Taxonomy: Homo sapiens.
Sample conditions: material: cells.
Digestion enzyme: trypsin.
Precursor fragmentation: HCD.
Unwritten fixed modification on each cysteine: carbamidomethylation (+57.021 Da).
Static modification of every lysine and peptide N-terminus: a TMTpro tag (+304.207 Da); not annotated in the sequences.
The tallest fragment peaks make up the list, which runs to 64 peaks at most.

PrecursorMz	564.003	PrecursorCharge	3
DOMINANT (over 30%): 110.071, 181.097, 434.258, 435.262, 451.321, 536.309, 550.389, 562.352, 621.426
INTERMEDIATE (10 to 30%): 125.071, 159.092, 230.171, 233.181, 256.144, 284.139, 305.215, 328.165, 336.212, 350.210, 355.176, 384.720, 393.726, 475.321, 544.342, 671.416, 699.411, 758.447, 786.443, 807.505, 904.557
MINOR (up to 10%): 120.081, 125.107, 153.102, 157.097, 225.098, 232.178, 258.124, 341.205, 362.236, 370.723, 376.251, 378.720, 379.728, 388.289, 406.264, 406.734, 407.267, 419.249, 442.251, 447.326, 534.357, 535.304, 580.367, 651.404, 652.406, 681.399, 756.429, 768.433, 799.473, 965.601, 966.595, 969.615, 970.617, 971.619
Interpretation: GLSHSPWAVK
Confidence in the match: very strong, 99%
Competing matches: none
Elemental formula: C66[13C]14H126N16[15N]4O19
Calculated monoisotopic mass: 1688.9859 Da
Cleavages seen: 9 of 9
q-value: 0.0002
Protein: Lymphokine-activated killer T-cell-originated protein kinase (PBK, Q96KB5)
Precursor neutral mass: 1688.987 Da
Stretches of unproven order: none
What each peak is: 451.321 -> y1, 110.071 -> imm(H), 562.352 -> b3, 621.426 -> y3, 550.389 -> y2, 256.144 -> PW-CO internal, 393.726 -> b5++, 284.139 -> PW internal, 475.321 -> b2, 699.411 -> b4, 807.505 -> y4, 350.210 -> b4++, 159.092 -> imm(W), 355.176 -> PWA internal, 904.557 -> y5, 305.215 -> whole tag, 786.443 -> b5, 384.720 -> b5-H2O++, 758.447 -> a5, 671.416 -> a4, 544.342 -> b3-H2O, 442.251 -> b6++, 362.236 -> b1, 341.205 -> b4-H2O++, 534.357 -> a3, 768.433 -> b5-H2O, 447.326 -> a2, 681.399 -> b4-H2O, 225.098 -> SH internal, 258.124 -> WA internal